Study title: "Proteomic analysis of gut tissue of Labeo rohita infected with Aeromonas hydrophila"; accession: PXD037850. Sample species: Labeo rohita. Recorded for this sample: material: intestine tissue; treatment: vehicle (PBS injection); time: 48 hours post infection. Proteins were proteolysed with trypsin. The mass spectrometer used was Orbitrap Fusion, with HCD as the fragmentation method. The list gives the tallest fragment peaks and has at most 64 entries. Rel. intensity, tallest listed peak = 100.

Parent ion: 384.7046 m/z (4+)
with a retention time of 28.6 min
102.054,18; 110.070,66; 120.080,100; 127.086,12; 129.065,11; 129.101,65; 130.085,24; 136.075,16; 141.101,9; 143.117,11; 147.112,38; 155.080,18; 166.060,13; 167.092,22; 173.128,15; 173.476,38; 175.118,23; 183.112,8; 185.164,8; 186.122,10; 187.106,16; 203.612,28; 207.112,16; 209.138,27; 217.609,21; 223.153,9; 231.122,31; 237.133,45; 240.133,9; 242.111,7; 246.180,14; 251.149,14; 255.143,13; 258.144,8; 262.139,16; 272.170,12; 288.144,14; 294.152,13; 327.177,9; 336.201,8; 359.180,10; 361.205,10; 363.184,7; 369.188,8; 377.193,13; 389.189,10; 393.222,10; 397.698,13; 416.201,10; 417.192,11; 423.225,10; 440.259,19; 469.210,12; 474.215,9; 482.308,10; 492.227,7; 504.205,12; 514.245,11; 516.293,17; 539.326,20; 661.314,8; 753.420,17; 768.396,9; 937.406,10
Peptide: EKHPGSFDVVH(+57.02)VK - very likely, 90%
Precursor mass error: +0.0 ppm
Intensity explained: 40%
Backbone bonds with an ion: 6 of 12
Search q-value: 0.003
Identified fragments: [(120.080, "imm(F)"), (110.070, "imm(H)"), (129.101, "y1-18"), (147.112, "y1"), (130.085, "y1-17"), (539.326, "y4"), (440.259, "y3"), (102.054, "a1"), (753.420, "y6"), (246.180, "y2"), (377.193, "b3-18"), (504.205, "int(PGSFD)"), (393.222, "int(VVH(+57.02))"), (768.396, "precursor^2"), (240.133, "b2-18"), (258.144, "b2"), (242.111, "int(PGS)")]